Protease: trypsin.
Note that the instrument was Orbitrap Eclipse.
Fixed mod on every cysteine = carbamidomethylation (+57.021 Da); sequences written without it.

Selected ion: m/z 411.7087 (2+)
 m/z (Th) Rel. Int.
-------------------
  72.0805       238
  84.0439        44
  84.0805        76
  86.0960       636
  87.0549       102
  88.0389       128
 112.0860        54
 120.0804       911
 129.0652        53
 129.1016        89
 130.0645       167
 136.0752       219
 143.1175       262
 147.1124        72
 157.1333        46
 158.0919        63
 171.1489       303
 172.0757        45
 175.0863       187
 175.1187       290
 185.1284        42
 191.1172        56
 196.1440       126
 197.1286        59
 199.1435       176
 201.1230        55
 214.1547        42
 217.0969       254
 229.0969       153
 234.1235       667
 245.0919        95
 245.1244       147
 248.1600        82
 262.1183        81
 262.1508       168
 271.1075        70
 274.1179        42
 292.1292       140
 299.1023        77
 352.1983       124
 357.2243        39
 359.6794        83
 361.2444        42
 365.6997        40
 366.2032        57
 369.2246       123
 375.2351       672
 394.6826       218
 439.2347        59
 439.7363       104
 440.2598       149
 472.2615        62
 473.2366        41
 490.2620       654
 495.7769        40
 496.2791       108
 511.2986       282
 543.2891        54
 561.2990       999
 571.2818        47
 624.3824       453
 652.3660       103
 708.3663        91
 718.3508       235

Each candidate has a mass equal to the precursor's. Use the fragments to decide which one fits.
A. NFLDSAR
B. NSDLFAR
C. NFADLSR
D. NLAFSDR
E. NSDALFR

Pick C, NFADLSR. Tally of matched b and y ions: 4 for A, 2 for B, 7 for C, 2 for D and 2 for E.

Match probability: 99%
Peak annotations: y_5 561.2990; F immonium 120.0804; y_3 375.2351; a_2 234.1235; y_4 490.2620; L/I immonium 86.0960; y_1 175.1187; y_2 262.1508; y_2-NH3 245.1244; D immonium 88.0389; a_1 87.0549; b_2-NH3 245.0919; y_6 708.3663; b_2 262.1183; y_1-NH3 158.0919; int. LS 201.1230; y_5-H2O 543.2891; R-NH3 immonium 112.0860; y_4-NH3 473.2366; y_3-H2O 357.2243